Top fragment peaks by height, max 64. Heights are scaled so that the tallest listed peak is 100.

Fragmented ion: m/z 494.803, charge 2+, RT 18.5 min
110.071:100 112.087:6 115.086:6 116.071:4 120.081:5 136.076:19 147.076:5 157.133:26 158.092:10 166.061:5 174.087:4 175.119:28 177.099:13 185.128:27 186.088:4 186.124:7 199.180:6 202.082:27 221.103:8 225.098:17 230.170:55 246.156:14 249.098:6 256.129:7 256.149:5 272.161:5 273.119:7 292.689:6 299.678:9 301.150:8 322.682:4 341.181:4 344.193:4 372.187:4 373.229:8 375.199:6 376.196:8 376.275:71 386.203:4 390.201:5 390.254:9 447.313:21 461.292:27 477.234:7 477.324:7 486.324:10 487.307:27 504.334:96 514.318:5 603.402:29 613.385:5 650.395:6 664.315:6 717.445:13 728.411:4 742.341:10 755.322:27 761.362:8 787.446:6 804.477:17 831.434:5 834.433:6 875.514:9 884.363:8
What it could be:
* IASNVQK[+229.1629] | 0.99
Modifications: a TMT 6/10/11-plex tag on K7
Molecular formula: C40[13C]4H78N11[15N]O13
Calculated mass: 987.5916 Da
Matched intensity: 44%
Cleavages seen: 6 of 6
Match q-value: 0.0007
Species: Mus musculus
Precursor neutral mass: 987.591 Da
Stretches of unproven order: none
Fragment assignments:
a2 157.13
b2 185.13
whole tag 230.17
b3 272.16
int ASN 273.12
int SNV 301.15
int ASNV 372.19
y1 376.28
b4 386.20
y2-H2O 486.32
y2-NH3 487.31
y2 504.33
y3 603.40
y4 717.45
y5-NH3 787.45
y5 804.48
y6 875.51

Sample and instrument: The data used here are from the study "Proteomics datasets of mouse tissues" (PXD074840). Taxonomy: Mus musculus. Recorded for this sample: strain: C57BL/6N; sex: male and female mixed in TMT set. Digest: trypsin. The mass spectrometer used was Orbitrap Exploris 240, with HCD as the fragmentation method.